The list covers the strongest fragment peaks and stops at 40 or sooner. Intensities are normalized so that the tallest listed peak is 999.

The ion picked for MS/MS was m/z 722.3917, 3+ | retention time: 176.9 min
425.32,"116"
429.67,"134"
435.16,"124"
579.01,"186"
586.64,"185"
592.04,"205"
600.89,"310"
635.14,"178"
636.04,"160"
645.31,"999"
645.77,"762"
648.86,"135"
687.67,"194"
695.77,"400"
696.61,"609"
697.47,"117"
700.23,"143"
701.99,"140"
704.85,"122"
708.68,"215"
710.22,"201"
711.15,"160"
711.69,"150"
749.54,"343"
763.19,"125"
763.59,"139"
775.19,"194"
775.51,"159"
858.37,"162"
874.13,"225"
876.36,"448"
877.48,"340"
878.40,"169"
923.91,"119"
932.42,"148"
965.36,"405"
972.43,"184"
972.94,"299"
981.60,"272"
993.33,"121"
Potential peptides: {"YRGATLLTPNLSEFEAVVGK": "high"}
PTMs: none
Chemical formula: C98H157N25O30
Precursor mass error: +0.2 ppm
Explained intensity: 42%
Bonds covered: 6 of 19
Measured neutral mass: 2164.153 Da
Stretches of unproven order: Y1-L7, P9-L11, S12-E13, F14-V17, G19-K20
Fragment assignments: y7 at 749.54 | y9 at 965.36 | y12(2+) at 645.31 | y13(2+) at 695.77 | b7 at 775.19 | b8 at 876.36 | b11(2+) at 600.89 | b13(2+) at 708.68 | b17(2+) at 932.42 | b18(2+) at 981.60 | b8-H2O at 858.37 | b18-H2O(2+) at 972.43

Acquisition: Species: Escherichia coli. Sample conditions: material: cells. The sample was digested using trypsin. The data come from LTQ Orbitrap Elite. Expect fragment mass errors of up to 0.5 m/z.